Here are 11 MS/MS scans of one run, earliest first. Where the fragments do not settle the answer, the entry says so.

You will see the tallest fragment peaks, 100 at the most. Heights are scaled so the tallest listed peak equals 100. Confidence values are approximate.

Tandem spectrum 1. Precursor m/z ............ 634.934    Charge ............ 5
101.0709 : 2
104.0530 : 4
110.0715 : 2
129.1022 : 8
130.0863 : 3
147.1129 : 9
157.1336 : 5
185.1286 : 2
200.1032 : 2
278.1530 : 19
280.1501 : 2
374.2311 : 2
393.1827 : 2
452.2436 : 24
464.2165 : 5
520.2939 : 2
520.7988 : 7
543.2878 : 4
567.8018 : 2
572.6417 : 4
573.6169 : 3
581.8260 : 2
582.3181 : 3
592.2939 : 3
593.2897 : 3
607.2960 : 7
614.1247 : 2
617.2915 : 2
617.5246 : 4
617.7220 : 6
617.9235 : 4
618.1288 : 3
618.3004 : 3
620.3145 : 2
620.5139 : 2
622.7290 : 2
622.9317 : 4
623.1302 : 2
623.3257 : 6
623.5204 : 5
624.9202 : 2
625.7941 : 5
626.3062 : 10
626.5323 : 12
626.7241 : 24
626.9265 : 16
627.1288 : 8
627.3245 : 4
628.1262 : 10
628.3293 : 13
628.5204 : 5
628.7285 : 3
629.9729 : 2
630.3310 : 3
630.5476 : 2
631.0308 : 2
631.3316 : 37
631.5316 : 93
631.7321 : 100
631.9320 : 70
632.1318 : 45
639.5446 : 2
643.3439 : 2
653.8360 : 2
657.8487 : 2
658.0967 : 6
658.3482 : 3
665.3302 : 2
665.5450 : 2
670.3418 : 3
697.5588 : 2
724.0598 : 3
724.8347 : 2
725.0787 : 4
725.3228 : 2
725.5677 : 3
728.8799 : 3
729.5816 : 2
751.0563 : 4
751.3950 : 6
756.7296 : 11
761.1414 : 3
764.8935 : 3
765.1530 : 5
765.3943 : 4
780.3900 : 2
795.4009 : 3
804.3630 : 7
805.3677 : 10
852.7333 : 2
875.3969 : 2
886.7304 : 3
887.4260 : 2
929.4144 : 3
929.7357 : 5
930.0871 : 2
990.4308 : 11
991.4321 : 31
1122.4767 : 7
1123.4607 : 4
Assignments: none made
Call: unassigned
Neutral mass: 3169.634 Da
Part of the spectrum fits: NRFSSPDADMK/2 at m/z 634.29, with y1 = 147.1129, y2 = 278.1530, y3 = 393.1827, y4 = 464.2165, b7 = 804.3630, b8 = 875.3969, b9 = 990.4308

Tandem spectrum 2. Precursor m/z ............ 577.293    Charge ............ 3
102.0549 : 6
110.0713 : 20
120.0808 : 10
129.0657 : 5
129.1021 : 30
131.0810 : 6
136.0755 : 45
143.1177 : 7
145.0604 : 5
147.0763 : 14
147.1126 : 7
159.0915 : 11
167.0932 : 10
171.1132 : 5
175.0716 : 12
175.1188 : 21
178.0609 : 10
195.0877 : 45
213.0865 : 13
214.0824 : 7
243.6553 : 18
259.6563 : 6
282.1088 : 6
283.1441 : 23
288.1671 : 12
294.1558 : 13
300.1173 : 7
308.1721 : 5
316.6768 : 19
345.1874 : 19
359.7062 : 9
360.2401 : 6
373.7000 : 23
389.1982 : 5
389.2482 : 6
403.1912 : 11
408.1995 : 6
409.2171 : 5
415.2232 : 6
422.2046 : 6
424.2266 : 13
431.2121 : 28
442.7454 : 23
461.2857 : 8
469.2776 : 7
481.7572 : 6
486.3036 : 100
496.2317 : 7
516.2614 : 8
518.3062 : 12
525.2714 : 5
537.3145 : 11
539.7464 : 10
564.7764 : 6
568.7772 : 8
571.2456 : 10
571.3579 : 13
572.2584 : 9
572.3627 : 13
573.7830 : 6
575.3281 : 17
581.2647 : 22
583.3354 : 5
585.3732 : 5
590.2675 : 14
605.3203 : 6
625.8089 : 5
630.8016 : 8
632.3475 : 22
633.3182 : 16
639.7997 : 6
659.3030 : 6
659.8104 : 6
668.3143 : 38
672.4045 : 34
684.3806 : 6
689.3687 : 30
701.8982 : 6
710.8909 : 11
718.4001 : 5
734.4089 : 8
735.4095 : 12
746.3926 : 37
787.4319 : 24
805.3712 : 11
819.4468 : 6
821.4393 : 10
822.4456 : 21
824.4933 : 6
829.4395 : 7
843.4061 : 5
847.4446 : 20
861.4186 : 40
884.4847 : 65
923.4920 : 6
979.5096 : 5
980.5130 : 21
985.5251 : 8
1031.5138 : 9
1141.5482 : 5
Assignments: none made
Call: no reliable match
Neutral mass: 1728.857 Da

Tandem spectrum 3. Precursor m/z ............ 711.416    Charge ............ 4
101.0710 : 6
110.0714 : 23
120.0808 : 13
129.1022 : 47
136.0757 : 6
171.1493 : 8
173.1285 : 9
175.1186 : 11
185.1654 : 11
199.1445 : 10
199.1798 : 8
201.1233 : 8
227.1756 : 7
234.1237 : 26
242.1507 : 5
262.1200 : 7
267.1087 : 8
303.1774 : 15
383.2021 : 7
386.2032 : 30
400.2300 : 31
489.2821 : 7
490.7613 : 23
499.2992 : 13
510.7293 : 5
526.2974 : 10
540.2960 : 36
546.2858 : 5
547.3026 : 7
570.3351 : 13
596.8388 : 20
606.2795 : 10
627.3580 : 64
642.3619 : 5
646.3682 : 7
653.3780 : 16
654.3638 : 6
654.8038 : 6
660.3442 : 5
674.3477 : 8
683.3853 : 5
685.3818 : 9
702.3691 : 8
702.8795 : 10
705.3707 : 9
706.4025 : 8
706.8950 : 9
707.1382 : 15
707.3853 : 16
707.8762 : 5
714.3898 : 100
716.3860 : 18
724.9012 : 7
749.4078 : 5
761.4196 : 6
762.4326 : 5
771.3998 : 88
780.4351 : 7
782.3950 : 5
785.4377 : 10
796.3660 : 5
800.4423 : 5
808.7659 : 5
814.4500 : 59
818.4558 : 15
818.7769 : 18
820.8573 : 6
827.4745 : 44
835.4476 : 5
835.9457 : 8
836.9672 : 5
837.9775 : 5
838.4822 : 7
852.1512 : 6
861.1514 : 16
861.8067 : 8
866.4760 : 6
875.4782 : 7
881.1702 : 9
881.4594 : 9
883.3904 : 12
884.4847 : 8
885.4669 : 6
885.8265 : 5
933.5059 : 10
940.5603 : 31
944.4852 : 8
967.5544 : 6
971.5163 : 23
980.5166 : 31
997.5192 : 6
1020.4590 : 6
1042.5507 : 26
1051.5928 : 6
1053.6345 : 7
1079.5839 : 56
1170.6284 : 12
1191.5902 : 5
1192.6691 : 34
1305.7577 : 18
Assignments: none made
Call: no peptide assigned
Neutral mass: 2841.635 Da

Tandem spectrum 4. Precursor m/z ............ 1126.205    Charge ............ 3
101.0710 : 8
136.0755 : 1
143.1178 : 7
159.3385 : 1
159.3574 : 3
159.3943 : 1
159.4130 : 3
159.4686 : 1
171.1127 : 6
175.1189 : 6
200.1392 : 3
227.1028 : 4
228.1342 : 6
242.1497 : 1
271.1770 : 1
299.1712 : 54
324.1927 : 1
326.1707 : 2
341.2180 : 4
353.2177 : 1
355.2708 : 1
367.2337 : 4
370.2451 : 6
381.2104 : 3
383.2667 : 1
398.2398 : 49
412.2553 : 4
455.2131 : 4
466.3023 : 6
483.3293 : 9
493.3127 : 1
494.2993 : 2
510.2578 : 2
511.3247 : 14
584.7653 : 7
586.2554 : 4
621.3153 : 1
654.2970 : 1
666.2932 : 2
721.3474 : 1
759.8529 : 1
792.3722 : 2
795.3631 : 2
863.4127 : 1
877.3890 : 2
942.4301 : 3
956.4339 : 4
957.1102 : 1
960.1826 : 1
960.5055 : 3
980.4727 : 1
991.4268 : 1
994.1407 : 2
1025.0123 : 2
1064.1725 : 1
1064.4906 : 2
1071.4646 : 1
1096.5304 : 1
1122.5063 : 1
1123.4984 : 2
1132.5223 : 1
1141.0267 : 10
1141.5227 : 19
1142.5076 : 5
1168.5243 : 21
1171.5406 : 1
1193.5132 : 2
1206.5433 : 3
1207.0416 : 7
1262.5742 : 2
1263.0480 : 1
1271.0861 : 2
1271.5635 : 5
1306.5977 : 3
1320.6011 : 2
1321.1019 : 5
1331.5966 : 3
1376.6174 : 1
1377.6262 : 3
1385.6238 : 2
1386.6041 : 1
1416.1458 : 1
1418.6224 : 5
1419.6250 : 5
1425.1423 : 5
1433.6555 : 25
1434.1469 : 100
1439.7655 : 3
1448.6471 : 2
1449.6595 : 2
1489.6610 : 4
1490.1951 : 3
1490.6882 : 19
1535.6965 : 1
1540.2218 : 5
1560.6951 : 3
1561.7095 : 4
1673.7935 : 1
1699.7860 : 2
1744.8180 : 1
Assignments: y11 = 1306.5977, y12 = 1377.6262, y20++ = 1132.5223, b7 = 863.4127, b20-NH3++ = 1142.5076, imm(Y) = 136.0755
Call: LSVDYERSYCTEARVLNADDRSTEVEIDK
Probability: 0.60
Neutral mass: 3375.593 Da

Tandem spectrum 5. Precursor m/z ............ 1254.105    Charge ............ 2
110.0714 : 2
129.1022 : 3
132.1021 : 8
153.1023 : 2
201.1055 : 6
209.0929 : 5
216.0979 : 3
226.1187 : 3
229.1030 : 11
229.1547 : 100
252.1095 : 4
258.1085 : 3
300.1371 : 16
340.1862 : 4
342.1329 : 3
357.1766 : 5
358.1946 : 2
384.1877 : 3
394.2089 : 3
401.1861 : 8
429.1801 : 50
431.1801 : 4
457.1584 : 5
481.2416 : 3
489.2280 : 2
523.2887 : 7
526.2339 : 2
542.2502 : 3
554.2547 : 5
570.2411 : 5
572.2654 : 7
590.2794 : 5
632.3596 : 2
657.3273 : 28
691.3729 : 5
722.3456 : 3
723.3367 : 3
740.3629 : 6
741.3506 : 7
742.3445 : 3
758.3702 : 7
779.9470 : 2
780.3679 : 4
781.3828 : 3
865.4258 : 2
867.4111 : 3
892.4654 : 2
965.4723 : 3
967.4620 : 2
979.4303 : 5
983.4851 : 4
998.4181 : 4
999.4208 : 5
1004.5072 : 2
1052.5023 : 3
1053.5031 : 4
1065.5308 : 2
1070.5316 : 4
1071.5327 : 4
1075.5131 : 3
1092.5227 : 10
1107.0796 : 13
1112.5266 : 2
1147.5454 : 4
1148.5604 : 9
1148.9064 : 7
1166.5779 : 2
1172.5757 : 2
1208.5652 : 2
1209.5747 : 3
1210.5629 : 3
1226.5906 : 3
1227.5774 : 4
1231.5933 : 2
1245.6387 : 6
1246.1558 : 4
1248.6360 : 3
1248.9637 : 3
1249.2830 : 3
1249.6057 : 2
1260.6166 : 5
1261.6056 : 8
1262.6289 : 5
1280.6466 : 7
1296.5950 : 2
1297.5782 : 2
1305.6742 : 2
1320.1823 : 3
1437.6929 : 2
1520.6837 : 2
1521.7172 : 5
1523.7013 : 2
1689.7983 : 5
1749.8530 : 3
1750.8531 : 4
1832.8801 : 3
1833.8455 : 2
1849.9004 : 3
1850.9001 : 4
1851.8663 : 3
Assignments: none made
Call: unassigned
Neutral mass: 2506.195 Da
Part of the spectrum fits: STSVNTPAPQSPLPEDDIPMAEPL/2 at m/z 1253.61, with y1 = 132.1021, y2 = 229.1547, y3 = 358.1946, b5 = 489.2280, b6 = 590.2794, y6 = 657.3273, b8 = 758.3702, b10 = 983.4851, b13 = 1280.6466

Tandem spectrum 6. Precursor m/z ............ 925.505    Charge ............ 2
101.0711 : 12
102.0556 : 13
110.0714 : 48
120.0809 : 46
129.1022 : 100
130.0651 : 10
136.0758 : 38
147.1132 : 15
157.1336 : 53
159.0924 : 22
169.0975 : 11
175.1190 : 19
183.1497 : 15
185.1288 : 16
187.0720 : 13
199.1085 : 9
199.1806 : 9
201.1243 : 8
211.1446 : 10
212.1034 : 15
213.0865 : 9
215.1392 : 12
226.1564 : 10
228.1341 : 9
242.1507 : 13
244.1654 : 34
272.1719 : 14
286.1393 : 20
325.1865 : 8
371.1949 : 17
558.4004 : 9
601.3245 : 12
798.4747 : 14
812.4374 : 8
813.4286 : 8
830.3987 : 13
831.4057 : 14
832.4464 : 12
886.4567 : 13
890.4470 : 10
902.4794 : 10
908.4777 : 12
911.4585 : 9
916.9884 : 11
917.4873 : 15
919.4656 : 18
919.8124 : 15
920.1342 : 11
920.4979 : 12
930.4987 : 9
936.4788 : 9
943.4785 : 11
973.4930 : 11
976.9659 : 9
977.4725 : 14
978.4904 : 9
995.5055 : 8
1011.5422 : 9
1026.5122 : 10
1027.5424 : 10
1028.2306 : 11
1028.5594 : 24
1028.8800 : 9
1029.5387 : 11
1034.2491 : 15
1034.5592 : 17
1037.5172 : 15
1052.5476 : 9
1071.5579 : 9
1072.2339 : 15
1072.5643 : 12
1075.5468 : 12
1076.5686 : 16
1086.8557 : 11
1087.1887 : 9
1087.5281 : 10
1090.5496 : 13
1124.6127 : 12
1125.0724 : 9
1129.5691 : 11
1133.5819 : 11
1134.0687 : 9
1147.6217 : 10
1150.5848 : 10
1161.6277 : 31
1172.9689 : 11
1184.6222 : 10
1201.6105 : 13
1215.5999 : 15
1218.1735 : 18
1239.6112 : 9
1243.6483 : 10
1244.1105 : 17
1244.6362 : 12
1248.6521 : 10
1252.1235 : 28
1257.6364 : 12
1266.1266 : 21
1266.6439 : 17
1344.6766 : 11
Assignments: none made
Call: unknown
Neutral mass: 1848.995 Da

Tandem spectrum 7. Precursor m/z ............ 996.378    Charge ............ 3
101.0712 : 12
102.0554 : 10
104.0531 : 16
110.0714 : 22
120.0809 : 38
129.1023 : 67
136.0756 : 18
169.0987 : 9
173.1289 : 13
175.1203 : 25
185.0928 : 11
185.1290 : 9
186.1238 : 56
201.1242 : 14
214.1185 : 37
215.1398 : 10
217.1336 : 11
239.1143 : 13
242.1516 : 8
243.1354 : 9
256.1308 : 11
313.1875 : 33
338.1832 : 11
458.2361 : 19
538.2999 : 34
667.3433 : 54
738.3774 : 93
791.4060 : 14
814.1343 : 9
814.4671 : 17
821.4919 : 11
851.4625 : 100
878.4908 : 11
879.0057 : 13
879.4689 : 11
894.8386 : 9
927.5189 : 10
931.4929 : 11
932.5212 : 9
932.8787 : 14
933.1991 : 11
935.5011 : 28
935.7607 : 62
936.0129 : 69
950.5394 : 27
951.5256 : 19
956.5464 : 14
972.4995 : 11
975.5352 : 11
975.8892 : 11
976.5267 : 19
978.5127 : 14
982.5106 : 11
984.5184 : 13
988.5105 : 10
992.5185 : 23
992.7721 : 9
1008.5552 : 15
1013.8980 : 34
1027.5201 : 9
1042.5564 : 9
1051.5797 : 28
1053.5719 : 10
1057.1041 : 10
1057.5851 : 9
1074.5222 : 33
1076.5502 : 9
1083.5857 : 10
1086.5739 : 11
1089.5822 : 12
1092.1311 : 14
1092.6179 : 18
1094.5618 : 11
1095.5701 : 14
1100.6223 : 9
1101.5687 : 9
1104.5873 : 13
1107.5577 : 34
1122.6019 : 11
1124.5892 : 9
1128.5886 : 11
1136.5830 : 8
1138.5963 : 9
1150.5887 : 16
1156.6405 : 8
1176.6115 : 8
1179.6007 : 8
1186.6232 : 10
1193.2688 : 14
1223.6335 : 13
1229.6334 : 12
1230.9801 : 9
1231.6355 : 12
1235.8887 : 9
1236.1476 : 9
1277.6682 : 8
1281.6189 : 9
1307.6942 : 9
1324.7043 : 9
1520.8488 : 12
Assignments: none made
Call: unknown
Neutral mass: 2986.112 Da

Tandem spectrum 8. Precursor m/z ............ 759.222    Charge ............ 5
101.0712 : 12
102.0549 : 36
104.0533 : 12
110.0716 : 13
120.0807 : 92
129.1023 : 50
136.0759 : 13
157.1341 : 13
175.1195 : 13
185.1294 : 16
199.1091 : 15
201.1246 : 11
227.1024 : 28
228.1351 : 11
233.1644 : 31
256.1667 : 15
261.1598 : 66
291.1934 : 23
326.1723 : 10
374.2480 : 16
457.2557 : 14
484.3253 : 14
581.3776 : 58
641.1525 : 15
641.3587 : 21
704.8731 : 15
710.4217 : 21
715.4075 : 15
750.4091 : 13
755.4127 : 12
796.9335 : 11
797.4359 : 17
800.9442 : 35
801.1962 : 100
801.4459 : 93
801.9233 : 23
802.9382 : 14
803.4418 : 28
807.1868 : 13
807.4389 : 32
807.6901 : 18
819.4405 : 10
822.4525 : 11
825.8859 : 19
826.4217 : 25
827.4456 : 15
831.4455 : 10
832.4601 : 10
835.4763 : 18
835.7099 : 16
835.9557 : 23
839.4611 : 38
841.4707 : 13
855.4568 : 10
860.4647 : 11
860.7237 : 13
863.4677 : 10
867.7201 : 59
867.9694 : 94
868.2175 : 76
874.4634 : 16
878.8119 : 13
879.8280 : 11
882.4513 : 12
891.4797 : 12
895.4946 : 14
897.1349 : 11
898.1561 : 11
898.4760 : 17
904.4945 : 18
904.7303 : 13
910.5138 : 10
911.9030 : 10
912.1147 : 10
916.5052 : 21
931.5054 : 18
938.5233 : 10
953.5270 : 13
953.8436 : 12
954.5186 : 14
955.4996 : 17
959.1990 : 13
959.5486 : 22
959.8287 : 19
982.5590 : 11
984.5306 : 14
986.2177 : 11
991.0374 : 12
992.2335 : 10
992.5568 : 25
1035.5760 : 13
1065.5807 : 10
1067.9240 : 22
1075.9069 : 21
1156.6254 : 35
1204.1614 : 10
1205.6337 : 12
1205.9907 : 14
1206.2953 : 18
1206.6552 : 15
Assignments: none made
Call: not identified
Neutral mass: 3791.074 Da

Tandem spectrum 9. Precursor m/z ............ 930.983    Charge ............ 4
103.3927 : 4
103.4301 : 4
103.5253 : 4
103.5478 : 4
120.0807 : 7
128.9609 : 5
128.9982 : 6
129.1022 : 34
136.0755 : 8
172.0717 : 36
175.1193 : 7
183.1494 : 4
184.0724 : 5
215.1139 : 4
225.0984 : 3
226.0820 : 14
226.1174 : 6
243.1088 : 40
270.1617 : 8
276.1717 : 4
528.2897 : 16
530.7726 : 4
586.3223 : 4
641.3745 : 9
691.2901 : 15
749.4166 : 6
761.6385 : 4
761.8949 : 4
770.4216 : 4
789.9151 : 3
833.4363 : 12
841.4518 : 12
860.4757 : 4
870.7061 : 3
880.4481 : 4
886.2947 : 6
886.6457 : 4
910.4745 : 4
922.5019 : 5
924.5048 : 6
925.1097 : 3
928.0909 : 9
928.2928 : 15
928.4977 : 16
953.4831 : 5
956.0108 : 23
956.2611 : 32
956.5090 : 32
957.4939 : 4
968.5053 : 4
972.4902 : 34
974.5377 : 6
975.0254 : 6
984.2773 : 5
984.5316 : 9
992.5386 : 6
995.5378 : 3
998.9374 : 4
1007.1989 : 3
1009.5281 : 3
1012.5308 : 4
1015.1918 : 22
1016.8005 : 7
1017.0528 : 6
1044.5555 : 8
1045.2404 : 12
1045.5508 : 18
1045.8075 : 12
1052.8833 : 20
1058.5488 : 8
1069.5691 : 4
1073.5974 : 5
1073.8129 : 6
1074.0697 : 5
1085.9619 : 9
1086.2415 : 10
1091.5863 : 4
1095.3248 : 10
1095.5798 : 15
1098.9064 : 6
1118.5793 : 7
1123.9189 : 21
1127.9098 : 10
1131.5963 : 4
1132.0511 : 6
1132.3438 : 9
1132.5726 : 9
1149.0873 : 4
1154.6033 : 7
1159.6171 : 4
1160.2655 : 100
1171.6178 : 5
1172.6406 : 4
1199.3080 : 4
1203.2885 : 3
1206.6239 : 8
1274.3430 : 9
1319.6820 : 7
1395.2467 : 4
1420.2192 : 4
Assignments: y1 = 175.1193, y4 = 528.2897, y5 = 641.3745, y6 = 770.4216, y7 = 841.4518, y9 = 1069.5691, y25+++ = 968.5053, y27+++ = 1044.5555, y28+++ = 1098.9064, y29+++ = 1127.9098, y30+++ = 1160.2655, b2 = 172.0717, b3 = 243.1088, b3-H2O = 225.0984, b3-NH3 = 226.0820, a3 = 215.1139, internal-GAP = 226.1174, internal-PSYLDD = 691.2901, imm(Y) = 136.0755
Call: NGAPSYLDDPRYCTAIGLIRYAQILDAELPQQR
Probability: 0.90
Matched intensity: 31%
Neutral mass: 3719.903 Da
Order not fixed by the main ion series: N1-G2, L7-D8, D9-I24, L25-D26, P30-Q32

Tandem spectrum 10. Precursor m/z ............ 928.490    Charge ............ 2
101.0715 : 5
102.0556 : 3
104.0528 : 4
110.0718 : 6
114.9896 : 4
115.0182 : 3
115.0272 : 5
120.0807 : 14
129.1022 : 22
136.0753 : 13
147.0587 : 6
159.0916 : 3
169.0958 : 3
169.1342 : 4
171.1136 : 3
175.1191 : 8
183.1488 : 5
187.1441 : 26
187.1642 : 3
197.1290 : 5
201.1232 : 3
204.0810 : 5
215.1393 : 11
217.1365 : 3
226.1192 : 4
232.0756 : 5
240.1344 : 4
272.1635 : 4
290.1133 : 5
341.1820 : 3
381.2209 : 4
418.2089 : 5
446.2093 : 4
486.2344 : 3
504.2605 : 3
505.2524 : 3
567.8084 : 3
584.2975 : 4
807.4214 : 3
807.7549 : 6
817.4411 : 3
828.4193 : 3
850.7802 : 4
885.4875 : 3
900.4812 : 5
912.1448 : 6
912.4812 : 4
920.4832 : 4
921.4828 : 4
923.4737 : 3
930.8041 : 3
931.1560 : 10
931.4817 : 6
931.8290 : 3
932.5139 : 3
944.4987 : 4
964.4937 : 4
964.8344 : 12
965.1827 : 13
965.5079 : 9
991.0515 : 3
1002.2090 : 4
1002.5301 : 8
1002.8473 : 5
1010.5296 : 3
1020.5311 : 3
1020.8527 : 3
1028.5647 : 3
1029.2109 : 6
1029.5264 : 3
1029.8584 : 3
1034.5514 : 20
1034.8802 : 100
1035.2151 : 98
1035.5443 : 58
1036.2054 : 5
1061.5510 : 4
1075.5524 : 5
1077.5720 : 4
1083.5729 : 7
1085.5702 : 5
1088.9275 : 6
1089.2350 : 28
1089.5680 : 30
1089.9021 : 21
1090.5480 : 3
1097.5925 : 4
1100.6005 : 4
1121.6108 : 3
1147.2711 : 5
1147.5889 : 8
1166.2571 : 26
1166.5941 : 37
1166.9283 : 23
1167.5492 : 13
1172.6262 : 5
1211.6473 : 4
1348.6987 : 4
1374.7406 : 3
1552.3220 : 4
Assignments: none made
Call: no peptide assigned
Neutral mass: 1854.965 Da

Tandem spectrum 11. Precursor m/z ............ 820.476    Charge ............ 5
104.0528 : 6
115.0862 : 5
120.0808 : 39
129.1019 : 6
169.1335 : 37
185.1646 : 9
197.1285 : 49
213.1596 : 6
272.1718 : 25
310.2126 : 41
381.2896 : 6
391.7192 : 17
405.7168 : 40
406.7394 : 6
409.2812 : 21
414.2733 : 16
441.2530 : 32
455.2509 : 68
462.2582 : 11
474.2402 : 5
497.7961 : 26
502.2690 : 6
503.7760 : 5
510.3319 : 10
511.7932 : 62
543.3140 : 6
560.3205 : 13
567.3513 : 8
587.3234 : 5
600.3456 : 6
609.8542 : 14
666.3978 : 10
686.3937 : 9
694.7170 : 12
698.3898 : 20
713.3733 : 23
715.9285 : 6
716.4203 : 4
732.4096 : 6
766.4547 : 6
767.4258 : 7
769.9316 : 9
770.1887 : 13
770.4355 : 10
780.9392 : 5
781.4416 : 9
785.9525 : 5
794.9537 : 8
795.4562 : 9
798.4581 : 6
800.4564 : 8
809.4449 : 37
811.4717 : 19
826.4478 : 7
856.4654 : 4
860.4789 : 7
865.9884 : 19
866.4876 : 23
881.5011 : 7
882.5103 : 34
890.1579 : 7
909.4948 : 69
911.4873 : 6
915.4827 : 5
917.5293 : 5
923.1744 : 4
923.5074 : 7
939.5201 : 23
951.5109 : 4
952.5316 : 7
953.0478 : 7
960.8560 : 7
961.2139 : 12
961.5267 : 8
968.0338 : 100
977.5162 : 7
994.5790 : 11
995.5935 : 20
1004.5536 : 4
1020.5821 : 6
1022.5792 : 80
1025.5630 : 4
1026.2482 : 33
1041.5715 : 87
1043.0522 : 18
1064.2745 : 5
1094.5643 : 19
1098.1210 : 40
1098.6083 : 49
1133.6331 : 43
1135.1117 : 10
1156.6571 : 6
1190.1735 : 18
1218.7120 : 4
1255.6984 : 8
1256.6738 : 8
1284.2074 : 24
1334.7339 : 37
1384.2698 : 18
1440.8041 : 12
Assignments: none made
Call: not identified
Neutral mass: 4097.344 Da
Part of the spectrum fits: VKHSGGFPVIPVIVTGMLALFGFLGYQILKDKEEPVAK/5 at m/z 820.46, with y4 = 414.2733, y5 = 543.3140, b7 = 713.3733, y7 = 800.4564, b9 = 909.4948, y8 = 915.4827, b10 = 1022.5792, y10 = 1156.6571

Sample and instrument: Organism(s): Akkermansia muciniphila ATCC BAA-835. Sample details: strain: MucT (ATCC BAA-835); material: cells; medium: basal medium; treatment: vehicle control; time: 12 h. The enzyme used for digestion was trypsin. Peptides were fragmented with HCD and the spectra were recorded on Orbitrap Exploris 480.